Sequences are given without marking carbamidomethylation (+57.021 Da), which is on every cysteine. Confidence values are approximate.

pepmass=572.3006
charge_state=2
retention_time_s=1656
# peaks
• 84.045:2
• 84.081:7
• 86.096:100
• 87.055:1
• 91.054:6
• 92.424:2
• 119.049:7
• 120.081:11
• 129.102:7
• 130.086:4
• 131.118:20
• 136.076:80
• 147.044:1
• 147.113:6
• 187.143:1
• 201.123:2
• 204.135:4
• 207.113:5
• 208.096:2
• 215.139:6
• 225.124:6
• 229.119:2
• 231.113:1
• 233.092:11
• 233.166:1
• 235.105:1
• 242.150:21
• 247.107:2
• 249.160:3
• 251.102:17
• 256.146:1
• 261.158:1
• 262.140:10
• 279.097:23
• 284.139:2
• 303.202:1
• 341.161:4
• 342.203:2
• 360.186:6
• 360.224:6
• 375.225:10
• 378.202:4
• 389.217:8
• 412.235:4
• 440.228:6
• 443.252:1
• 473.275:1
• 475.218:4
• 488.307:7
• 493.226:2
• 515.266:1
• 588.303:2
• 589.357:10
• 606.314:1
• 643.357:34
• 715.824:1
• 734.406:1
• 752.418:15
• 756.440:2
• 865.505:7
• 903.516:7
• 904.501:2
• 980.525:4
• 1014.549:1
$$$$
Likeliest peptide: YDIYTLLDK (confidence 99%)
Elemental formula: C54H82N10O17; Monoisotopic mass: 1142.5859 Da; Precursor error: +0.6 ppm; Matched intensity: 63%; Bonds covered: 8 of 8; Precursor neutral mass: 1142.587 Da; Order not shown by the fragments: none
Fragment ions: 86.096 is imm. L/I, 136.076 is imm. Y, 279.097 is b2, 251.102 is a2, 752.418 is y6, 589.357 is y5, 375.225 is y3, 262.140 is y2, 865.505 is y7, 129.102 is y1-18, 488.307 is y4, 84.081 is imm. K-17, 360.186 is int(IYT-18), 215.139 is int(TL), 147.113 is y1, 378.202 is int(IYT), 130.086 is y1-17, 980.525 is y8, 229.119 is int(DI), 201.123 is int(DI-28), 342.203 is int(LLD), 493.226 is int(DIYT), 187.143 is int(TL-28), 734.406 is y6-18, 443.252 is int(TLLD)

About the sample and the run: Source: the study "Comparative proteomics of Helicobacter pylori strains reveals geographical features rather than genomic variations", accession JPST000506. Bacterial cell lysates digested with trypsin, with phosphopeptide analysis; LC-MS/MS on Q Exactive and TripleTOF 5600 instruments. Protease: trypsin.